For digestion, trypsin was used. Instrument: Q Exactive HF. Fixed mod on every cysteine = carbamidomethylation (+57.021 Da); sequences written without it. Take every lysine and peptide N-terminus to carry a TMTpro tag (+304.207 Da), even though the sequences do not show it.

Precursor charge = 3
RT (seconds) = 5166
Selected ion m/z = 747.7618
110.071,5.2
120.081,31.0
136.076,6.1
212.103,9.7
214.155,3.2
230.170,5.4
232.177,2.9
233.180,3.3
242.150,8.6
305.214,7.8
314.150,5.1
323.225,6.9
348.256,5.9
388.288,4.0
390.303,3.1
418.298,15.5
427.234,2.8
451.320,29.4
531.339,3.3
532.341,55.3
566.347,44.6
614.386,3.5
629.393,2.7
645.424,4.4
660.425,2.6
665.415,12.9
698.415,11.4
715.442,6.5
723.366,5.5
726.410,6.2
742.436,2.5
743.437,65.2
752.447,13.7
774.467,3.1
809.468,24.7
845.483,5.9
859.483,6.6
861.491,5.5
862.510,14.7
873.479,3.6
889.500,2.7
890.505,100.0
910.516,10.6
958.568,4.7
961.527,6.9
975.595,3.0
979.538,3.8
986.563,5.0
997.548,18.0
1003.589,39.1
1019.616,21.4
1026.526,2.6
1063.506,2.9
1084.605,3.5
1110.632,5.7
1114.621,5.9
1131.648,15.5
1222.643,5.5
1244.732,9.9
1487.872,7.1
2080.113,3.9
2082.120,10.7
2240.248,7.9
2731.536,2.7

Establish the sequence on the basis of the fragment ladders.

The precursor ion at m/z 747.7618 carries charge 3+, so its neutral mass is 2240.264 Da.

y-ion ladder, read starting at the C-terminus, from H2O plus a proton (19.018):
y1 451.320: +432.302 = K(+304.21)
y2 566.347: +115.027 = D
y3 665.415: +99.068 = V
y4 752.447: +87.032 = S
y5 809.468: +57.021 = G
y6 910.516: +101.048 = T
y7 997.548: +87.032 = S
y8 1110.632: +113.084 = L/I
From the last y ion up to MH+: 1130.64 = an unassigned stretch

Take a proton (1.007) as the start and read the b series from the N-terminus:
b1 418.298: +417.291 = L/I with the terminal +304.21
b2 532.341: +114.043 = N
b3 629.393: +97.052 = P
b4 743.437: +114.044 = N
b5 890.505: +147.068 = F
b6 1003.589: +113.084 = L/I
b7 1131.648: +128.059 = Q
b8 1244.732: +113.084 = L/I

Peptide matched to the spectrum: LNPNFLQLSTGSVDK, computed mass 2240.266 Da. The ladders do not distinguish L from I.

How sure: 0.99
Peak annotations: F immonium (120.08), internal NP (212.10), internal LQ-CO (214.16), internal LQ (242.15), whole tag (305.21), a1 (390.30), b1 (418.30), y1 (451.32), b2 (532.34), y2 (566.35), b3 (629.39), y3 (665.42), a4 (715.44), b4-NH3 (726.41), b4 (743.44), y4 (752.45), y5 (809.47), a5 (862.51), b5-NH3 (873.48), b5 (890.51), y6 (910.52), a6 (975.60), y7-H2O (979.54), b6-NH3 (986.56), y7 (997.55), b6 (1003.59), y8 (1110.63), b7-NH3 (1114.62), b7 (1131.65), b8 (1244.73)